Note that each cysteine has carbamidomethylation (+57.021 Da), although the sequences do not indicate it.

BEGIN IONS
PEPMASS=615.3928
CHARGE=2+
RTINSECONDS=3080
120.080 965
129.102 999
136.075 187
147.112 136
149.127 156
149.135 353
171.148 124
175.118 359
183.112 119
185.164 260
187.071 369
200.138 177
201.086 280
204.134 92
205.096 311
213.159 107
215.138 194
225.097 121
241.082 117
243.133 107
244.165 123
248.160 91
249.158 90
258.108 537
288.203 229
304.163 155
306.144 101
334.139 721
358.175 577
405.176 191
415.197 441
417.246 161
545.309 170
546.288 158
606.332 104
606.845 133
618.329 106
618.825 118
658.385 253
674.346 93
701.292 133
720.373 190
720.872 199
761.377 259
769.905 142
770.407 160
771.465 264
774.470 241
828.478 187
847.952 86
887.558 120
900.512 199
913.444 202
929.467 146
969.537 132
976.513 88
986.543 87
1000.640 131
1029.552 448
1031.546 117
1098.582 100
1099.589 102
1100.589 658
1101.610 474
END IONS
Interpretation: KTLIVLTNVTK
Certainty: highly likely
Molecular formula: C56H104N14O16 | Backbone bonds with an ion: 5 of 10 | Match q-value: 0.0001 | Protein match: Motile sperm domain-containing protein 2 (MOSPD2, Q8NHP6) | Taxon: Homo sapiens | Measured neutral mass: 1228.771 Da
Fragment assignments: y1 (147.112), y2 (248.160), y7 (774.470), y8 (887.558), y9 (1000.640), y1-H2O (129.102)
Looks chimeric with: IVYGHLDDPASQEIER, 3+, precursor 614.64. Ions: y1 (175.118), b2 (213.159), y2 (304.163), y3 (417.246), y4 (546.288), y5 (674.346), y6 (761.377), b8 (913.444), y8 (929.467)

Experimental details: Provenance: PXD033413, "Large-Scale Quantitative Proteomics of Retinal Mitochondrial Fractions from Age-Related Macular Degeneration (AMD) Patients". The specimen is from Homo sapiens. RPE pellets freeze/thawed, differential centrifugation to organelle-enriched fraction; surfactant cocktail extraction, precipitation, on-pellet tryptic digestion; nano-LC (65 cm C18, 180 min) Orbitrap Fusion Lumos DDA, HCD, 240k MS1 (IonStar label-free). Protease for the digest: trypsin. Spectra from Orbitrap Fusion Lumos.